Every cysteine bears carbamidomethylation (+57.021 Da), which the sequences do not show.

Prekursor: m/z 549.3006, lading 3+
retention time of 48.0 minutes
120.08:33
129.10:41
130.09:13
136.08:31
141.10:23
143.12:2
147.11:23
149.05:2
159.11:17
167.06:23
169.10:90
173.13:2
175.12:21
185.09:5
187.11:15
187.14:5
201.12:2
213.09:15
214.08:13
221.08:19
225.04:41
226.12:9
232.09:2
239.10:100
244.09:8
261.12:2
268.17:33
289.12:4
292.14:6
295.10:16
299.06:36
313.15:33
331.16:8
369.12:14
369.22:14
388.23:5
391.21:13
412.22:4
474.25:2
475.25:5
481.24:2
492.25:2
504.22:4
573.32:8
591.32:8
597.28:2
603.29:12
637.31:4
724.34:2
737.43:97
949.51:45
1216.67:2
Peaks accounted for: y1 (147.11), y7 (737.43), y7^2 (369.22), y9 (949.51), y9^2 (475.25), y12 (1216.67), b2 (187.11), b4 (331.16), y1-H2O (129.10), y1-NH3 (130.09), b2-H2O (169.10), b3-H2O (226.12), b4-H2O (313.15), b5-H2O (412.22), a2 (159.11), SGS-H2O internal (214.08), SGS internal (232.09), VPA internal (268.17), PGH internal (292.14), PGHV internal (391.21), PGHVT internal (492.25), PDPGH internal (504.22), PGHVTV internal (591.32), PDPGHV internal (603.29)
Suggested sequence: VSGSVPAVPDPGHVTVK, fairly high
Elemental formula: C73H120N20O23 | Mass error: -2.2 ppm | Backbone bonds with an ion: 6 of 16 | Neutral mass: 1644.880 Da | Residues whose order the peaks leave open: V1-S2, G3-S4, P6-V8, P9-D10, P11-V16

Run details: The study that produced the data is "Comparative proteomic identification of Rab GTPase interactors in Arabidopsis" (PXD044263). Organism: Arabidopsis thaliana. Conditions of this sample: strain: Col-0; material: roots; treatment: naphthyl acetic acid; dose: 5 µM; time: 3 days after treatment (17 days growth); medium: 0.3x Murashige and Skoog, 1% sucrose, liquid; extract: anti-GFP co-immunoprecipitation of crosslinked microsomes. The digesting enzyme was trypsin. MS/MS acquired on Q Exactive.